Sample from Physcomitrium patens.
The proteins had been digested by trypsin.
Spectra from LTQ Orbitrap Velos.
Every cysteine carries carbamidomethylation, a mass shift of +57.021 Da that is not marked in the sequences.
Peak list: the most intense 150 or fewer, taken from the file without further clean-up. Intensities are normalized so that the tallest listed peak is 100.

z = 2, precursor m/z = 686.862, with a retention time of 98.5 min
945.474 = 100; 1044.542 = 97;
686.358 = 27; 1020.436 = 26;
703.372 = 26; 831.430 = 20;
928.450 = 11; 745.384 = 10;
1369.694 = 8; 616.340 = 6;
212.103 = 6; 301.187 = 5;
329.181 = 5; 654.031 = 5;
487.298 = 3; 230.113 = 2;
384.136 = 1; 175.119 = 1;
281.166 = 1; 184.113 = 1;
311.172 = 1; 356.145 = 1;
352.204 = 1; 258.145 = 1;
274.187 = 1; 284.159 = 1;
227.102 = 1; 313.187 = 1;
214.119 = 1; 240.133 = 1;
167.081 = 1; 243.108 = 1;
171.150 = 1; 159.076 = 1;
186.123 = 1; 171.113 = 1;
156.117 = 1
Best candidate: ASAVVNQSEAAAVR, high, 99%
Modifications: none
Formula: C56H97N19O21
Monoisotopic mass: 1371.7106 Da
Bonds covered: 10 of 13
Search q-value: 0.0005
Measured neutral mass: 1371.709 Da
Residues the ladder does not order: A1-S2
Matched peaks:
y1 175.119
y2 274.187
y5 487.298
y6 616.340
y7 703.372
y8 831.430
y9 945.474
y10 1044.542
b2 159.076
b3 230.113
b4 329.181
y9-17 928.450
b3-18 212.103
b4-18 311.172
a4 301.187
int. AV 171.113
int. VN-28 186.123
int. VN 214.119
int. SAV-18 240.133
int. NQ 243.108
int. SAV 258.145
int. VVN 313.187